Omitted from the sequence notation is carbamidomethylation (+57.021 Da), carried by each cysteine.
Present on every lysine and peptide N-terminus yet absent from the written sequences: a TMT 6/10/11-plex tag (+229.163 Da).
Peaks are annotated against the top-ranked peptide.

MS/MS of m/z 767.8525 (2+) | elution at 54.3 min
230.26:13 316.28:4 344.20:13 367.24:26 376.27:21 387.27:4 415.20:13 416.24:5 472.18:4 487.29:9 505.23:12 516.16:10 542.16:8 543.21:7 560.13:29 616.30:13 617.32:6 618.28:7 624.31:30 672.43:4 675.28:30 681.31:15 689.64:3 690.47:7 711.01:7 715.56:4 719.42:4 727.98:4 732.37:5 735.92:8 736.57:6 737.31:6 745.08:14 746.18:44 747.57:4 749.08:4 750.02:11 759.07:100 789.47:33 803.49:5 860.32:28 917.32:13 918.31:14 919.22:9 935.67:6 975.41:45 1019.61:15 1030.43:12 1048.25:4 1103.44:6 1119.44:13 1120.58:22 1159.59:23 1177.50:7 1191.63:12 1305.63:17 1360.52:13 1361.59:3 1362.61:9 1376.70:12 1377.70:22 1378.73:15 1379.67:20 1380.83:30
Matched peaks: 675.28: y5; 1048.25: y8 +EED; 1119.44: y9 +A; 487.29: b2 +WA; 616.30: b3 +E; 860.32: b5 +ED; 975.41: b6 +D; 1103.44: b7 +Q; 1360.52: b9 +QE; 415.20: y3-NH3; 542.16: y4-H2O; 1030.43: y8-H2O; 560.13: y4 or y9(2+); 759.07: precursor-H2O(2+); 617.32: b3+i; 1361.59: b9+i
Peptide call: WAEEDDQQER (0.99)
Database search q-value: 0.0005
Protein's organism: Paratrimastix pyriformis
Neutral mass: 1533.690 Da

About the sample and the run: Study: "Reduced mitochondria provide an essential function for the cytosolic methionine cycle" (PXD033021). The sample analysed here came from Paratrimastix pyriformis. Sample conditions: material: cells; tmt channels: differential centrifugation subcellular fractions (LOPIT). The enzyme used for digestion was trypsin. Fragmentation by CID; spectra measured on Orbitrap Fusion. Fragments were measured at unit resolution, so match them within 0.5 m/z.